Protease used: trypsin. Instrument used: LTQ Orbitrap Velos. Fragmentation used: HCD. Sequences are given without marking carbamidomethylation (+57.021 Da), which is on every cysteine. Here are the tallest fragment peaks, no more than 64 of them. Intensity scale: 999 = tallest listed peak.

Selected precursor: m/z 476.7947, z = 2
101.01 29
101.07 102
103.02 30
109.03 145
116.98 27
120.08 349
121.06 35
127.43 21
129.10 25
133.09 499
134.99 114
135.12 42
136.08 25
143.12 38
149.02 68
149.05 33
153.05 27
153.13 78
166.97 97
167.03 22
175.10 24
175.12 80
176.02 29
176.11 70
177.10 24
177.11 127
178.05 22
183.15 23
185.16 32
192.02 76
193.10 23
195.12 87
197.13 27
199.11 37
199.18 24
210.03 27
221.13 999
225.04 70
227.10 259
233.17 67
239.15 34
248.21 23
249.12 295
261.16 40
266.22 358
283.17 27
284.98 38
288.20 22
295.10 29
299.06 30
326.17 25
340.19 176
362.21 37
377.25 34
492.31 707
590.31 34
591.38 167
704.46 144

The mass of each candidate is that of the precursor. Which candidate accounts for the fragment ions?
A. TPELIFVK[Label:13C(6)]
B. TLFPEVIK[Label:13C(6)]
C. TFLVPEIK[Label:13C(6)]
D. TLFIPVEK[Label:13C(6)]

Choose C, TFLVPEIK[Label:13C(6)].

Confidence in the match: 98%
Peaks accounted for:
* 120.08 = imm F
* 135.12 = y1-H2O
* 153.13 = y1
* 197.13 = VP internal
* 199.11 = PE-CO internal
* 221.13 = a2
* 227.10 = PE internal
* 233.17 = FL-CO internal
* 248.21 = y2-H2O
* 249.12 = b2
* 261.16 = FL internal
* 266.22 = y2
* 326.17 = VPE internal
* 340.19 = PEI internal
* 362.21 = b3
* 377.25 = y3-H2O
* 492.31 = y4
* 591.38 = y5
* 704.46 = y6